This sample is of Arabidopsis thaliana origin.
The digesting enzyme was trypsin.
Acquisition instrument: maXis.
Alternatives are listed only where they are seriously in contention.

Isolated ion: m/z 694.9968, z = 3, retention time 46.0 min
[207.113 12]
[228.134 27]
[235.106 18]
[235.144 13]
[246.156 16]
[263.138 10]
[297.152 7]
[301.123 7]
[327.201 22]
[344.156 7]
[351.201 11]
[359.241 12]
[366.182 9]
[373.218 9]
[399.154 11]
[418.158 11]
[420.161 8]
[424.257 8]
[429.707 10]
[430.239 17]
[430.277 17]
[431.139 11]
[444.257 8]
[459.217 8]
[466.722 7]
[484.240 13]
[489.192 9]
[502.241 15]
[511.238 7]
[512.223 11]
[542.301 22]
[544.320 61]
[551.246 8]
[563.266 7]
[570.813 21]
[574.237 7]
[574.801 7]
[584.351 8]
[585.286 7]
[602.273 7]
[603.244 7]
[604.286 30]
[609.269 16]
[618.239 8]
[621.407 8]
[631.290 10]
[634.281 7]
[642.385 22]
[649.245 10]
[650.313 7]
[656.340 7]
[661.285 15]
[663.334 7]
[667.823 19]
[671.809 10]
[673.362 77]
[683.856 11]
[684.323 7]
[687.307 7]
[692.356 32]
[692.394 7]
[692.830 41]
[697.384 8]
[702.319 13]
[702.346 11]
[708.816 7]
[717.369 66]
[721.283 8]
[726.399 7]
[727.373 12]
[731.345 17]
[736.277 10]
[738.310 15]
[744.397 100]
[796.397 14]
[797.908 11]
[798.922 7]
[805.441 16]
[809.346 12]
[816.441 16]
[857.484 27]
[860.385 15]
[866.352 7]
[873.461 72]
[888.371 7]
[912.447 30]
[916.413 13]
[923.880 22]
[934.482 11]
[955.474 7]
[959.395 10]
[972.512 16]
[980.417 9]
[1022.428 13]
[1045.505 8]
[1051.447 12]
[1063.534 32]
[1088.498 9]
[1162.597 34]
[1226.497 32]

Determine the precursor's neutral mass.
2081.969 Da, found by subtracting 1.00728 from the m/z and multiplying the difference by 3.

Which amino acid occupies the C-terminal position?
Arginine, i.e. R.

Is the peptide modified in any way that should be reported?
No, there is none to report.

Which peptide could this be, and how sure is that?
* YVTNMEASGSADLAENALAR	confident, 99%

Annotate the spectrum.
744.397 (y7), 673.362 (y6), 544.320 (y5), 1226.497 (b12), 857.484 (y8), 430.277 (y4), 609.269 (b5), 972.512 (y9), 246.156 (y2), 738.310 (b6), 1022.428 (b10-H2O), 235.144 (a2), 809.346 (b7), 359.241 (y3), 727.373 (y7-NH3), 263.138 (b2), 721.283 (b6-NH3), 656.340 (y6-NH3), 955.474 (y9-NH3)
Probable co-eluting peptide: YAADEDAFFADYAEAHM(ox)K/3 at m/z 694.29, with 235.106 (b2), 502.241 (y4), 631.290 (y5), 702.319 (y6), 736.277 (b7), 980.417 (y8), 1051.447 (y9)